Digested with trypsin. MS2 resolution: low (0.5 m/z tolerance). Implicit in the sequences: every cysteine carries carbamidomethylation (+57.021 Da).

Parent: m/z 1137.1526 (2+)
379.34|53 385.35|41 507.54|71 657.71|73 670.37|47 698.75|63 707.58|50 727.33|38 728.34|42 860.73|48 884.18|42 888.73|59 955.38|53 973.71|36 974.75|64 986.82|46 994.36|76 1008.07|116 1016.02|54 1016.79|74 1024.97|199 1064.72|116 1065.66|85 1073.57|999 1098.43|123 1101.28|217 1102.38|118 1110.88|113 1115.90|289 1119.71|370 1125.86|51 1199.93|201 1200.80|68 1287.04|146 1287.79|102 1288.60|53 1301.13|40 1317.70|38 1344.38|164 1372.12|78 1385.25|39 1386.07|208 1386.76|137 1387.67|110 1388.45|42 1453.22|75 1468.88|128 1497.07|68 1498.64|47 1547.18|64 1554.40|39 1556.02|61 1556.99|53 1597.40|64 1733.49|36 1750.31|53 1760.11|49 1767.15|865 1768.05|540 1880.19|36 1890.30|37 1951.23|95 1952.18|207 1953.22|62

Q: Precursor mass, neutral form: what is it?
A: 2272.291 Da, the result of (m/z minus 1.00728) times 2.

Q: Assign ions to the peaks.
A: 385.35 is y3 +IPR | 1199.93 is y11 | 1287.04 is y12 +S | 1386.07 is y13 +V | 1556.02 is y15 +GI | 1767.15 is y17 +PN | 884.18 is y17²⁺ | 1880.19 is y18 +L | 1951.23 is y19 +A | 1024.97 is y20²⁺ +P | 1073.57 is y21²⁺ +P | 507.54 is b5 | 888.73 is b9 | 1547.18 is b16 | 860.73 is a9 | 1200.80 is y11 iso1 | 1556.99 is y15 iso1 | 1768.05 is y17 iso1

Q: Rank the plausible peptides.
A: KPPALPNGIVSTGNTVTQLIPR, probability 0.99

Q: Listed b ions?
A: b5, b9 and b16.

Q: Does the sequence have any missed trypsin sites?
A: None were missed.